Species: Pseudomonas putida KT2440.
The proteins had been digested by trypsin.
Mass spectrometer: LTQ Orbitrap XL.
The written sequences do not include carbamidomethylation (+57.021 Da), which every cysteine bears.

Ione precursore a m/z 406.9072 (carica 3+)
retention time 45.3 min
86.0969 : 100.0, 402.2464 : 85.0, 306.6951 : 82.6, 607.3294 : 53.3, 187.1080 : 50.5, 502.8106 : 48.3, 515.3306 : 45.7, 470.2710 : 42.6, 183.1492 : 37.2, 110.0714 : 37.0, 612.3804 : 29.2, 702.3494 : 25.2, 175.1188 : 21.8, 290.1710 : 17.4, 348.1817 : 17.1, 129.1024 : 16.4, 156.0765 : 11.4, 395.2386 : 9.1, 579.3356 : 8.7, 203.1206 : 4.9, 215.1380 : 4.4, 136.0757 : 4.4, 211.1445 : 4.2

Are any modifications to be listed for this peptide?
No, none.

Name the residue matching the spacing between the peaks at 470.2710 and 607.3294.
The residue mass of histidine (H) is 137.0589, which matches the gap of 137.0584.

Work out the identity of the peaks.
175.12: y1, 402.25: y3, 515.33: y4, 612.38: y5, 306.70: y5++, 502.81: y8++, 470.27: b4, 607.33: b5, 187.11: a2, 579.34: a5, 183.15: int. PL-CO, 211.14: int. PL, 86.10: imm L/I, 110.07: imm H

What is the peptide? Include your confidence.
DVVRHPLVQR [confident, 99%]